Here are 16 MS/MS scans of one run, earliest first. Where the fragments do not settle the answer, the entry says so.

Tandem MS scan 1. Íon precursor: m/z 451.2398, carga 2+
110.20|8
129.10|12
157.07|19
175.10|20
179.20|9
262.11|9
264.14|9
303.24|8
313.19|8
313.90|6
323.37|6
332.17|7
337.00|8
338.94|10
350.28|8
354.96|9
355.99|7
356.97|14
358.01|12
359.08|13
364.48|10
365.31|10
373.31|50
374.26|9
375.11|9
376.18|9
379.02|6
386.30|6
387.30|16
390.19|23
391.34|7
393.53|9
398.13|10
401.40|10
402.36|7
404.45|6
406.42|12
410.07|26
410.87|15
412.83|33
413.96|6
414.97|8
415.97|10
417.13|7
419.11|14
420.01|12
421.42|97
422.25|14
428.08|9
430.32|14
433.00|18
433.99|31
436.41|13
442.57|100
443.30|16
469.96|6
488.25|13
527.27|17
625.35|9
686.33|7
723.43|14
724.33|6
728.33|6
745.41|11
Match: EDQVAALR
Est. probability: 0.60
Measured neutral mass: 900.465 Da
Ions assigned: 157.07 is y1-H2O; 175.10 is y1; 359.08 is y3; 373.31 is b3; 374.26 is b3 isotope; 430.32 is y4; 442.57 is p-H2O++

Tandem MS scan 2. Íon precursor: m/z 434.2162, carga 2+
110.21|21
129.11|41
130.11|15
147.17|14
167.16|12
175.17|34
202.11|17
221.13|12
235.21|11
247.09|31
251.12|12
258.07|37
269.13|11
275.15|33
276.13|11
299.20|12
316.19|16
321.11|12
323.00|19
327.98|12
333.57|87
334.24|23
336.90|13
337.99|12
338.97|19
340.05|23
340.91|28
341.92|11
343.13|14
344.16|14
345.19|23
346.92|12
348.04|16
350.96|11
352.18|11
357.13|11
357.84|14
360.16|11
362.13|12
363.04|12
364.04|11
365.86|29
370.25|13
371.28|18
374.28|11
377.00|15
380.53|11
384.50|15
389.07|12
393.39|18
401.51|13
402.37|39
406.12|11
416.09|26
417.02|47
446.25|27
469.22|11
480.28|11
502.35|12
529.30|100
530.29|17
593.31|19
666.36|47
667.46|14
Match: HHM[+15.9949]ITGR
Est. probability: 0.70
Measured neutral mass: 866.418 Da
Ions assigned: 175.17 is y1; 247.09 is a2; 275.15 is b2; 316.19 is y3-NH3; 365.86 is y6++; 446.25 is y4; 593.31 is y5

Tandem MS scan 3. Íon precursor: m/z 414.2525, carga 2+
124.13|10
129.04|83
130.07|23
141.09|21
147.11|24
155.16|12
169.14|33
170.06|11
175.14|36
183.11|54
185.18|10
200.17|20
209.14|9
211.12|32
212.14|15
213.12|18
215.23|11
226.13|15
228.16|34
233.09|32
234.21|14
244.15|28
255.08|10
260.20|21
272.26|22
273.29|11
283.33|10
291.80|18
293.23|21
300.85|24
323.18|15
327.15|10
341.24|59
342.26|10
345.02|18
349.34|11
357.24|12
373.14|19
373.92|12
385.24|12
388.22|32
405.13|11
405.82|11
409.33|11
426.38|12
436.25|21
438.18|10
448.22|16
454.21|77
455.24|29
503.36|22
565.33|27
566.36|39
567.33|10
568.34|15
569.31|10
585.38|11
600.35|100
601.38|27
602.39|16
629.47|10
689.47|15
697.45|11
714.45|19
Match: INPDKIK
Est. probability: 0.95
Theoretical neutral mass: 826.4913 Da | Share of listed intensity explained: 36% | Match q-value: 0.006 | Measured neutral mass: 826.490 Da | Order not shown by the fragments: none
Ions assigned: 129.04 is y1-H2O; 147.11 is y1; 200.17 is a2; 211.12 is b2-NH3; 228.16 is b2; 260.20 is y2; 300.85 is y5++; 341.24 is b6++; 388.22 is y3; 503.36 is y4; 568.34 is b5; 600.35 is y5; 601.38 is y5 isotope; 714.45 is y6

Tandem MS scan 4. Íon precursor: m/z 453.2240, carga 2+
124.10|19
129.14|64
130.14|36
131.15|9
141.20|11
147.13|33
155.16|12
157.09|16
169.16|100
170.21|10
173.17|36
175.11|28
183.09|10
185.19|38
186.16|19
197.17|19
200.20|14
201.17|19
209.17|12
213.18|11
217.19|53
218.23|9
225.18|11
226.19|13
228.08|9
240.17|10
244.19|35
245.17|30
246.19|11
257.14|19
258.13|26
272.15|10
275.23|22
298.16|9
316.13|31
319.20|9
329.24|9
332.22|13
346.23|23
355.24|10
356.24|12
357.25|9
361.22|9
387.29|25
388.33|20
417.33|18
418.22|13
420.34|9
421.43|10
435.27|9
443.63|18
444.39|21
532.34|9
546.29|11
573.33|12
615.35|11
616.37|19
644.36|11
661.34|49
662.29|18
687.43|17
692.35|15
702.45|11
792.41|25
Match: LMDEAAQK
Est. probability: 0.99
Theoretical neutral mass: 904.4324 Da | Share of listed intensity explained: 36% | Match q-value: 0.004 | Measured neutral mass: 904.433 Da | Order not shown by the fragments: none
Ions assigned: 129.14 is y1-H2O; 147.13 is y1; 209.17 is y4++; 217.19 is a2; 245.17 is b2; 257.14 is y2-H2O; 258.13 is y2-NH3; 275.23 is y2; 329.24 is y3-NH3; 332.22 is a3; 346.23 is y3; 417.33 is y4; 444.39 is p-H2O++; 546.29 is y5; 644.36 is y6-NH3; 661.34 is y6; 662.29 is y6 isotope; 792.41 is y7

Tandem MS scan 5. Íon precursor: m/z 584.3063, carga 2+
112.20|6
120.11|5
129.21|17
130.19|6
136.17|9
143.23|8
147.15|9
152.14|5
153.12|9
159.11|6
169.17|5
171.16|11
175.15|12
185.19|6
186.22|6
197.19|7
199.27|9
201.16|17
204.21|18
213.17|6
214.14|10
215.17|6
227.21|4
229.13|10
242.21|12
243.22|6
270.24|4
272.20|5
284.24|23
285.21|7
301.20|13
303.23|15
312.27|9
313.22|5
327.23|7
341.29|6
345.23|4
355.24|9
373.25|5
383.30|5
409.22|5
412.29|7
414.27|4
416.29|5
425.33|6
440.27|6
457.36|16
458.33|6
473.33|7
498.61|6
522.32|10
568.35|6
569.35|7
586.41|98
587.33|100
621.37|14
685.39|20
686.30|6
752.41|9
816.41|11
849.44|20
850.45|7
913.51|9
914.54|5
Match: not identified
Measured neutral mass: 1166.598 Da

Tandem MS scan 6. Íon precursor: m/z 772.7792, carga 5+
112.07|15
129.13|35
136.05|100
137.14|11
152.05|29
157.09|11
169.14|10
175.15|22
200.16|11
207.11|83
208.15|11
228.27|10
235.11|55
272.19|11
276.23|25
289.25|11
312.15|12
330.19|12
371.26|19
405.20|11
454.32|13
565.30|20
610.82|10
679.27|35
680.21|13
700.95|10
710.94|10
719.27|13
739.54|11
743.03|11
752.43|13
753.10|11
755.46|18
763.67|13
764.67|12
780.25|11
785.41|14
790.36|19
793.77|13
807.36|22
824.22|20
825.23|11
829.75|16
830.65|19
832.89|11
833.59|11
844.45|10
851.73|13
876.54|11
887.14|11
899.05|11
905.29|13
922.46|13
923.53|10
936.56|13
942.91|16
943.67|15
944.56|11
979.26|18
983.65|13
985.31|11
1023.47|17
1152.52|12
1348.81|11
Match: none found
Measured neutral mass: 3858.860 Da

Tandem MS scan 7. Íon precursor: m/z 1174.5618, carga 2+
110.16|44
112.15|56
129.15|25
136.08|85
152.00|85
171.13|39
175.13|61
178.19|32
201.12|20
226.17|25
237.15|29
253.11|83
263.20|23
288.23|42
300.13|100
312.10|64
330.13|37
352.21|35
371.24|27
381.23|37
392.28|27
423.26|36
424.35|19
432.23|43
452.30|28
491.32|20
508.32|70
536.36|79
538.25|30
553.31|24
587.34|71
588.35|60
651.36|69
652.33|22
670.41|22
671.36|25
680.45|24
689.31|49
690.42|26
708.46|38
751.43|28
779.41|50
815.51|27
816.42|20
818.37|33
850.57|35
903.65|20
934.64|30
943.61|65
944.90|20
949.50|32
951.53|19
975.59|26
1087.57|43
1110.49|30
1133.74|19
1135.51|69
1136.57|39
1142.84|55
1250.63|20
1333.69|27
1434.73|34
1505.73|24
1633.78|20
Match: no confident match
Measured neutral mass: 2347.109 Da

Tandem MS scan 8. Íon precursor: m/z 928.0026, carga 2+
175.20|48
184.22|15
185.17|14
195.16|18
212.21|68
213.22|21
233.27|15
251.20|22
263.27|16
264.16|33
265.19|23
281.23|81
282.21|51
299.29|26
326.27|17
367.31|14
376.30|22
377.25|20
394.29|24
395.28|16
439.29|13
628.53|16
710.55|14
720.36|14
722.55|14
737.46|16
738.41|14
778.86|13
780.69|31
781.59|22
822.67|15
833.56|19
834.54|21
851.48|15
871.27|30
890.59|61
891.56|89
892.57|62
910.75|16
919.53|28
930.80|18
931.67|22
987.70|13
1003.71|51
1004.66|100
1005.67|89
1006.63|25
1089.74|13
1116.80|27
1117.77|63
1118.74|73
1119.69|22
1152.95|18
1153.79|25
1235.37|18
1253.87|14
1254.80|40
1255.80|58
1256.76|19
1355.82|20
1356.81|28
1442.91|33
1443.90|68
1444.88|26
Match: no peptide assigned
Measured neutral mass: 1853.991 Da

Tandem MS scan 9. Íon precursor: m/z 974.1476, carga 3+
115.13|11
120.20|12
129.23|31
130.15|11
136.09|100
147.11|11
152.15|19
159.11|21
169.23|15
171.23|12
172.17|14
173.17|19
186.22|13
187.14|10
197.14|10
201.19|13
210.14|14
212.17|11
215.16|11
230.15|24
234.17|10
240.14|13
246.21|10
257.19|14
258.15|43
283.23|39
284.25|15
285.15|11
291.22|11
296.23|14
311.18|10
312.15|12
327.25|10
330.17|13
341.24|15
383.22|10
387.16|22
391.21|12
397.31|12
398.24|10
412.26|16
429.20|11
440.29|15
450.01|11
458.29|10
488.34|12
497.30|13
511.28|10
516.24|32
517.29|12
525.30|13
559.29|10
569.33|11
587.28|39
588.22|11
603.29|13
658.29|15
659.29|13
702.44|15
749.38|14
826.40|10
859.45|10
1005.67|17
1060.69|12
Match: unidentified
Measured neutral mass: 2919.421 Da

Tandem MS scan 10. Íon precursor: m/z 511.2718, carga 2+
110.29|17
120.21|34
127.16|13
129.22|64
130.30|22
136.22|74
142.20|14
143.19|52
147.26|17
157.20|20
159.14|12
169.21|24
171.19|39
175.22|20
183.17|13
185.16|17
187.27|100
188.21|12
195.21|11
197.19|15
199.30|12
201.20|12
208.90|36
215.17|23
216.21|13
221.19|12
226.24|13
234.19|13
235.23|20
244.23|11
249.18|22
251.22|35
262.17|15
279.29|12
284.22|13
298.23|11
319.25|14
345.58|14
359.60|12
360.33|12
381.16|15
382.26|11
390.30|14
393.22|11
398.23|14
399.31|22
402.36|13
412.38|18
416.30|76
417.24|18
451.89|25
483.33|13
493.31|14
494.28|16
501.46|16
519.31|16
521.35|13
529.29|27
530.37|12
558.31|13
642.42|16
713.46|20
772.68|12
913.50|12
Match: unknown
Measured neutral mass: 1020.529 Da

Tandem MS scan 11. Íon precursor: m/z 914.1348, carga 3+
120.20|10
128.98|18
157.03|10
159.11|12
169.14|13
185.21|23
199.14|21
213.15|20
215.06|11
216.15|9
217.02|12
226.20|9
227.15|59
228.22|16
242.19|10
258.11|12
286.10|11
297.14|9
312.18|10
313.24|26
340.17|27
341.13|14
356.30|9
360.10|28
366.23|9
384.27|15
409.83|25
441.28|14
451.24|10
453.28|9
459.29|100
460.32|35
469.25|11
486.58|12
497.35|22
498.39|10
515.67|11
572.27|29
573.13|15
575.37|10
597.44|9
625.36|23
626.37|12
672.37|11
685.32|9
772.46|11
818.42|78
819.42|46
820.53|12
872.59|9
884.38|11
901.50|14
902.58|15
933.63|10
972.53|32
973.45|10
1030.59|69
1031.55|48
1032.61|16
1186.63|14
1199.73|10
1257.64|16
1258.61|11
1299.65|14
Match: no peptide assigned
Measured neutral mass: 2739.383 Da

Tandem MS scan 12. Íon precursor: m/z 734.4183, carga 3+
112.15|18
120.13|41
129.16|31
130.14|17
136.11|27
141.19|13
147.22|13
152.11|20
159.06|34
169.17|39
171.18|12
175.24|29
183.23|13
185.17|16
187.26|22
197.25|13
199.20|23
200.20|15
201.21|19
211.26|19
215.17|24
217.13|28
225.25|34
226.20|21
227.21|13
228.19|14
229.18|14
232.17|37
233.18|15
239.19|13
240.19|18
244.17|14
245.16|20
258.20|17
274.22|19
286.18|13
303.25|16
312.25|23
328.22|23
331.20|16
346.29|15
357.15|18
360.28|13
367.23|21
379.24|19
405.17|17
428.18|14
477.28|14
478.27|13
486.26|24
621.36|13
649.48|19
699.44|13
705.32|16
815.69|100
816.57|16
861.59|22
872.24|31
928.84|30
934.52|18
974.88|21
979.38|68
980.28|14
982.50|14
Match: LMTLLPQLLEREDFTLLR
Est. probability: 0.80
Measured neutral mass: 2200.233 Da
Ions assigned: 120.13 is F immonium; 175.24 is y1; 217.13 is a2; 245.16 is b2; 328.22 is b3-H2O; 346.29 is b3; 649.48 is y5; 815.69 is y13++; 872.24 is y14++; 928.84 is y15++; 979.38 is y16++

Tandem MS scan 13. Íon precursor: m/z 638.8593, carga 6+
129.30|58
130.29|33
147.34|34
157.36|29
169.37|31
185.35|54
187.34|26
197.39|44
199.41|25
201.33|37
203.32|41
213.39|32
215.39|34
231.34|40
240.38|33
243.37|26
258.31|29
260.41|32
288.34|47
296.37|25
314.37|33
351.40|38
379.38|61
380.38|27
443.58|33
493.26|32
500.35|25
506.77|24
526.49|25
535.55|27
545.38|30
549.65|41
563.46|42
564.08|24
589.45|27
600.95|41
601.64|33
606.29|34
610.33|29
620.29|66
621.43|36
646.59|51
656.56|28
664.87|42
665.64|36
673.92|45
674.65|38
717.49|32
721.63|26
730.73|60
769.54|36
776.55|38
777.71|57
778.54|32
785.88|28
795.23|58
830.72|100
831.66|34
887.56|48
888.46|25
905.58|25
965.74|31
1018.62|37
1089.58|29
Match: unidentified
Measured neutral mass: 3827.112 Da

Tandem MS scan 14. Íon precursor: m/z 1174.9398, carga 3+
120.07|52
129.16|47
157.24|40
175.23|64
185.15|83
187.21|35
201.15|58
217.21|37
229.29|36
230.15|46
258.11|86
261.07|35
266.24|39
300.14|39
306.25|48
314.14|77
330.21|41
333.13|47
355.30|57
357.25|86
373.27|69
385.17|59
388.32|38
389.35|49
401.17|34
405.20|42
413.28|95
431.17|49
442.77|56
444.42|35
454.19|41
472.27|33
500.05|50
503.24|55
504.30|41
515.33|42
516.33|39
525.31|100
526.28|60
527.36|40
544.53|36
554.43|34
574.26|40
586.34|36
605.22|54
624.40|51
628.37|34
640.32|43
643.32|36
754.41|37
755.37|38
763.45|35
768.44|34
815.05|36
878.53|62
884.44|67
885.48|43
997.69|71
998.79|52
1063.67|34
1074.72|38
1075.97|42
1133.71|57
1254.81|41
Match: no peptide assigned
Measured neutral mass: 3521.798 Da

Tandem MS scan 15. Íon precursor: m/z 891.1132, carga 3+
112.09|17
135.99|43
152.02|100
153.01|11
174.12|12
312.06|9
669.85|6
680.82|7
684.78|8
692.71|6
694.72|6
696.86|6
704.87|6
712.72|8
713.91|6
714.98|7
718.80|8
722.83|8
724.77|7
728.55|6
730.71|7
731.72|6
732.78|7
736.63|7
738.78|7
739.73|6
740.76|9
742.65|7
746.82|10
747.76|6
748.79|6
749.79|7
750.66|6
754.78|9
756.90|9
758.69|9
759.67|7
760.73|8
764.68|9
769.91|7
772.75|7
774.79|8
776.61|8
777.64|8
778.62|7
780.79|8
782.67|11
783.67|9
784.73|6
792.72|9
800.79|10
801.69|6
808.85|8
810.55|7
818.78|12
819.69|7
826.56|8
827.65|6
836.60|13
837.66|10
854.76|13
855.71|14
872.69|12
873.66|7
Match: unidentified
Measured neutral mass: 2670.318 Da

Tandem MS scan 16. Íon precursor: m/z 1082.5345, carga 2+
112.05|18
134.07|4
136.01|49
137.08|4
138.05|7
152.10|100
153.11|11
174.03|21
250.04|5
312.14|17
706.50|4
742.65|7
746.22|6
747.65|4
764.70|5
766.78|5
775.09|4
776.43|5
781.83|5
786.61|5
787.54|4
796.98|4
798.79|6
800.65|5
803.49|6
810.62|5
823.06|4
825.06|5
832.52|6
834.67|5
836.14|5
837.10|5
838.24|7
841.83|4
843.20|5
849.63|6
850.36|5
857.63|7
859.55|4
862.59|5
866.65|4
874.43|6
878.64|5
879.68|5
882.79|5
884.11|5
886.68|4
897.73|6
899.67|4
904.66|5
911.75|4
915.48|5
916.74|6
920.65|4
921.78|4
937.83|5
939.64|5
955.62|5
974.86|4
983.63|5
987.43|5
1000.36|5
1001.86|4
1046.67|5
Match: none found
Measured neutral mass: 2163.054 Da

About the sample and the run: The sample comes from Escherichia coli. Sample details: material: cell pellet; medium: Mueller-Hinton II broth; time: overnight culture. Enzyme used for proteolysis: trypsin. Instrument: Orbitrap Fusion Lumos; fragmentation: HCD. The fragment scans are low resolution (about ±0.5 m/z).